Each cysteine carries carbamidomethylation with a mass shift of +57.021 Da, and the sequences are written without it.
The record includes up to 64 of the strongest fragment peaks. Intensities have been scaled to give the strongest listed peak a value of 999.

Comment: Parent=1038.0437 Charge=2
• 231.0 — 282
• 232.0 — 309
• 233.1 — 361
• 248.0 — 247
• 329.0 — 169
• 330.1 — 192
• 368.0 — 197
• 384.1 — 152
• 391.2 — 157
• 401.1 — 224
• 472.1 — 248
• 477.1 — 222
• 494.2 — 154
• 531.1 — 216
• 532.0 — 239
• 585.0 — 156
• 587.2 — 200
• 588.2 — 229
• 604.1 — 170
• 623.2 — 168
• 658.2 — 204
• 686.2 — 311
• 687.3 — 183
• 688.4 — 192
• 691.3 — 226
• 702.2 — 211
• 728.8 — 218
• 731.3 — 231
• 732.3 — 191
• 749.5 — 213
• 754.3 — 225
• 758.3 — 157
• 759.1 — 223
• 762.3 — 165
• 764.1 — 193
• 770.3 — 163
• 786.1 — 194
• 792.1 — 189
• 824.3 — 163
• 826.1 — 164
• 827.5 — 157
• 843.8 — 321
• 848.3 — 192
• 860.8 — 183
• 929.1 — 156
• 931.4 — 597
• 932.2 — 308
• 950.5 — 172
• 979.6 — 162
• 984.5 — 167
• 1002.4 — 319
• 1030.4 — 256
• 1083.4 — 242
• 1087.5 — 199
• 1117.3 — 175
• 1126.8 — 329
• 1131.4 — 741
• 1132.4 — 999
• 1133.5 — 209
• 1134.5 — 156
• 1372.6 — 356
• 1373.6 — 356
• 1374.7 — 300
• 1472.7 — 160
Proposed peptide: QFVDNVQITVAETVGLEGR (prob. 99%)
Molecular formula: C90H147N25O31
Backbone bonds with an ion: 8 of 18
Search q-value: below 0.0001
Protein match: Glucose-6-phosphate 1-dehydrogenase (zwf, Q118F3)
Taxon: Trichodesmium erythraeum
Observed mass: 2074.073 Da
Stretches of unproven order: Q1-N5, Q7-I8, A11-E12, T13-V14, G15-E17, G18-R19
Annotated peaks: 232.0 is y2, 248.0 is a2, 472.1 is b4-H2O, 531.1 is y5, 587.2 is b5-NH3, 604.1 is b5, 686.2 is b6-NH3, 687.3 is b6-NH3 M+1, 731.3 is y7, 931.4 is y9, 932.2 is y9 M+1, 1030.4 is y10, 1131.4 is y11, 1372.6 is y13, 1373.6 is y13 M+1

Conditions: The biological material was derived from Trichodesmium erythraeum IMS101. Sample conditions: strain: IMS101. The peptides result from digestion with trypsin. Measurements were performed with Orbitrap Fusion as the instrument. Fragment m/z values are accurate only to about 0.5.